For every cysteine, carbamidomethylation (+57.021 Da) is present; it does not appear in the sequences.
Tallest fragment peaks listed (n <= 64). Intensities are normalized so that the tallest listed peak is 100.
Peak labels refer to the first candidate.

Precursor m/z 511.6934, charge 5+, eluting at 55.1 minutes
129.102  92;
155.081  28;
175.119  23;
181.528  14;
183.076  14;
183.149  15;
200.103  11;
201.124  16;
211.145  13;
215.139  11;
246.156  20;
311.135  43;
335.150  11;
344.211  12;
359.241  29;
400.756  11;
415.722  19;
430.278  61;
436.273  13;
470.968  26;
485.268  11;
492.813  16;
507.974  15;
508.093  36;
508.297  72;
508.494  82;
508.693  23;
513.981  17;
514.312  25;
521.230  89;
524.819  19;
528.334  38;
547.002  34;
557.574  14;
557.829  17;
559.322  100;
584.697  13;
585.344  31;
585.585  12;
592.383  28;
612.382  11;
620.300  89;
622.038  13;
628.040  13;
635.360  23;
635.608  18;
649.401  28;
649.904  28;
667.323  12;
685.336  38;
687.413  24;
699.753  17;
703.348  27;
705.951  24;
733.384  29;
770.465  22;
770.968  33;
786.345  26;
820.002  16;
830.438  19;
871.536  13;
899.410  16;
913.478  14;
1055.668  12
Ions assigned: {"y1": 175.119, "y2": 246.156, "y3": 359.241, "y4": 430.278, "y5": 559.322, "y6": 687.413, "y6^2+": 344.211, "y7^2+": 400.756, "y8": 871.536, "y8^2+": 436.273, "y9^2+": 492.813, "y10": 1055.668, "y10^2+": 528.334, "y11^2+": 592.383, "y12^2+": 649.401, "y13^2+": 705.951, "y13^3+": 470.968, "y14^2+": 770.465, "y14^3+": 513.981, "y15^2+": 820.002, "y15^3+": 547.002, "y16^3+": 584.697, "b2": 200.103, "b2-NH3": 183.076, "b3-NH3": 311.135, "b7-NH3": 786.345, "precursor-H2O^5+": 508.093, "precursor-H2O^5+ iso1": 508.297, "precursor-H2O^5+ iso2": 508.494, "precursor-H2O^5+ iso3": 508.693, "y14^3+ iso1": 514.312, "y12^2+ iso1": 649.904, "y14^2+ iso1": 770.968}
Best match: QAQMSKELVELNKALALKEALAR
Certainty: 0.99
Elemental formula: C111H196N32O34S | Calculated monoisotopic mass: 2553.4312 Da | Mass error: -0.2 ppm | Cleavages seen: 17 of 22 | Protein: Chromosome-associated kinesin KIF4A (KIF4A, O95239) | Position in protein: 519-541 | Organism: Homo sapiens | Measured neutral mass: 2553.431 Da | Residues the ladder does not order: Q1-A2, Q3-E7

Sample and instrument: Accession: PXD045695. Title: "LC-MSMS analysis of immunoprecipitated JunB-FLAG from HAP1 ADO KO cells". Species sampled: Homo sapiens. The study asks whether N-terminal cysteine proteins are acetylated by NatA or oxidised by the oxygen-sensing enzyme ADO. Here, FLAG-tagged JunB was immunoprecipitated from ADO knockout HAP1 cells treated with control siRNA or siRNA against NAA10 or NAA20, with two biological replicates each. The JunB N-terminal acetylation status was then determined by LC-MS/MS. Sample details: strain: HAP1; material: cells; genotype: ADO knockout, transfected with JUNB-FLAG plasmid; health: chronic myelogenous leukemia derived cell line; treatment: non-targeting control siRNA; dose: 25 nM siRNA; medium: IMDM; extract: JUNB-FLAG immunoprecipitation (Flag-Trap), Arg-C digest. Acquisition details: instrument Orbitrap Eclipse, fragmentation HCD.